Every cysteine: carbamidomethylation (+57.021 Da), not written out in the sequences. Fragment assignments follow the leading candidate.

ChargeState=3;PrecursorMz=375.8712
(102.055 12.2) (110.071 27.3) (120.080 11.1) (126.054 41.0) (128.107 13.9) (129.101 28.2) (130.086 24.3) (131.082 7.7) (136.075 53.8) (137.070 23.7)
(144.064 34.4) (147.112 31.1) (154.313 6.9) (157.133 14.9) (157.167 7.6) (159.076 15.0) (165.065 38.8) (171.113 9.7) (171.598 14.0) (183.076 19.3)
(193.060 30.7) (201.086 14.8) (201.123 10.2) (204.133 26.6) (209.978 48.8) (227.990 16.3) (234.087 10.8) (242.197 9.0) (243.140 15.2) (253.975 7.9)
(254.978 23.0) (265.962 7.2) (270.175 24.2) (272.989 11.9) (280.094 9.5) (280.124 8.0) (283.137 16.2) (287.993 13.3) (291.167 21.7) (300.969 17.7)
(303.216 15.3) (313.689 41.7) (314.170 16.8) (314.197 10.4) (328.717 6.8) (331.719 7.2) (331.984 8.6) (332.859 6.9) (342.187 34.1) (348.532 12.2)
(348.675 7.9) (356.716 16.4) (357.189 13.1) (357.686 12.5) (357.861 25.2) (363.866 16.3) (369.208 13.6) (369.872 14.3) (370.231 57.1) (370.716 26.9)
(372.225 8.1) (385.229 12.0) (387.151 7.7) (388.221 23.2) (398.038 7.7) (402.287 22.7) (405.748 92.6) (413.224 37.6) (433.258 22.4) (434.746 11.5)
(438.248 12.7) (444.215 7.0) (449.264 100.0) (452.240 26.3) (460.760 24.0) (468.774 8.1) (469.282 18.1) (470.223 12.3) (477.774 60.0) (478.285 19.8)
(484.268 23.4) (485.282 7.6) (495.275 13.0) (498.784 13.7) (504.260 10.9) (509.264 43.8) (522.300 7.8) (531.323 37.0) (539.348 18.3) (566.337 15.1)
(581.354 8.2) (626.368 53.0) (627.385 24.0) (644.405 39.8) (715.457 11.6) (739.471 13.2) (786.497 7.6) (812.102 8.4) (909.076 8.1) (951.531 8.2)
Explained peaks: y8(2+) 449.264; y7(2+) 405.748; y9(2+) 477.774; y6(2+) 370.231; y5 626.368; y5(2+) 313.689; a1 144.064; y1 147.112; y1-H2O 129.101; immonium H 110.071; y1-NH3 130.086; y4(2+) 270.175; y3 402.287; y4 539.348; y2 303.216; a2 201.086; p-H2O(3+) 369.872; y6 739.471; immonium E 102.055; y9-H2O(2+) 468.774; b4 387.151
Assignment: (ac)-EGSALSHVRK (confident, 99%)
Modifications: acetylation on the N-terminus
Formula: C47H80N16O16
Calculated monoisotopic mass: 1124.5938 Da
Error: -1.8 ppm
Matched intensity: 34%
Cleavages seen: 9 of 9
Protein's organism: Homo sapiens
Order not fixed by the main ion series: none

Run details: The sample was taken from Homo sapiens. Proteolysis was carried out with trypsin. Note that fragmentation was by HCD.